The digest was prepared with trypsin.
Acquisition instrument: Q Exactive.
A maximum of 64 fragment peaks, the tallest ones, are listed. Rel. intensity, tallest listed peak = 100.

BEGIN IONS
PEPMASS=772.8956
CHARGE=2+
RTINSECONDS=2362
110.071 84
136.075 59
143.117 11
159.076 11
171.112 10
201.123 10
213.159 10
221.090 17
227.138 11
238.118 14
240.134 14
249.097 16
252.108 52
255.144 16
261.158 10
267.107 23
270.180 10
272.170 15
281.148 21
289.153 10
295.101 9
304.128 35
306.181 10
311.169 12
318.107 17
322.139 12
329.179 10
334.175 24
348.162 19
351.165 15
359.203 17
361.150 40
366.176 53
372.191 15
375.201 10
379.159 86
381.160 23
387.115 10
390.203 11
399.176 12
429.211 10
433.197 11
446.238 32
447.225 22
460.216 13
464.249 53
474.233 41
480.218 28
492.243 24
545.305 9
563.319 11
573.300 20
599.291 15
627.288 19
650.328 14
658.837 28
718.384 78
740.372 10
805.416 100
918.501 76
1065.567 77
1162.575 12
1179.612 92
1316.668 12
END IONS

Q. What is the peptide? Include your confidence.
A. VEHNFLSPYVSPR (prob. 99%)

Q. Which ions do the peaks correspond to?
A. 272.170 y2, 359.203 y3, 718.384 y6, 805.416 y7, 918.501 y8, 1065.567 y9, 1179.612 y10, 1316.668 y11, 658.837 y11(2+), 366.176 b3, 480.218 b4, 627.288 b5, 740.372 b6, 255.144 y2-NH3, 1162.575 y10-NH3, 650.328 y11-NH3(2+), 348.162 b3-H2O, 201.123 a2, 599.291 a5, 249.097 EH-H2O internal, 252.108 HN internal, 261.158 FL internal, 267.107 EH internal, 375.201 NFL internal, 399.176 HNF internal, 447.225 SPYV internal, 110.071 immonium H, 136.075 immonium Y

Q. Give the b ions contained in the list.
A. b3, b4, b5 and b6.